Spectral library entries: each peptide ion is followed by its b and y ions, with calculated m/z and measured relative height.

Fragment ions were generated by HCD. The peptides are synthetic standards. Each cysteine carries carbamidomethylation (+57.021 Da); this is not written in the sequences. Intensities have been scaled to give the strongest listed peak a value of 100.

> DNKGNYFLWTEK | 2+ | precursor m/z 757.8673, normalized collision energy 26
147.1128	15	y1
230.0771	7	b2
276.1554	16	y2
358.1721	11	b3
377.2031	47	y3
415.1936	10	b4
529.2365	10	b5
563.2824	42	y4
620.2933	2	b10(2+)
643.3324	69	y10(2+)
676.3665	21	y5
692.2998	12	b6
700.3539	95	y11(2+)
823.4349	30	y6
839.3682	6	b7
952.4523	14	b8
986.4982	19	y7
1100.5411	20	y8
1138.5316	10	b9
1157.5626	100	y9
1239.5793	5	b10
1285.6576	7	y10
1368.6219	5	b11

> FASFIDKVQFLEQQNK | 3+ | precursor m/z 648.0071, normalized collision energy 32
131.0815	1	y2(2+)
147.1128	11	y1
195.1108	2	y3(2+)
219.1128	100	b2
261.1557	34	y2
306.1448	30	b3
380.2034	2	y6(2+)
389.2143	16	y3
453.2133	3	b4
517.2729	29	y4
518.7767	1	b9(2+)
566.2973	3	b5
592.3110	2	b10(2+)
631.3486	23	y10(2+)
646.3155	55	y5
681.3243	2	b6
688.8621	32	y11(2+)
745.4041	34	y12(2+)
759.3995	39	y6
809.4192	2	b7
818.9383	19	y13(2+)
862.4543	60	y14(2+)
897.9729	17	y15(2+)
906.4680	52	y7
908.4876	10	b8
1034.5265	41	y8
1036.5463	12	b9
1133.5950	33	y9
1183.6146	2	b10
1261.6899	8	y10
1376.7168	12	y11
1489.8009	2	y12

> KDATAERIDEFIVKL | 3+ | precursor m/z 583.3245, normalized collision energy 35
132.1019	10	y1
244.1292	12	b2
260.1969	69	y2
315.1663	2	b3
359.2653	12	y3
500.7565	14	b9(2+)
565.2778	33	b10(2+)
616.2937	12	b6
638.8120	100	b11(2+)
695.3541	43	b12(2+)
744.8883	12	b13(2+)
752.9221	5	y13(2+)
810.4356	12	y14(2+)
1000.5058	5	b9
1129.5483	7	b10
1276.6168	17	b11
1389.7009	7	b12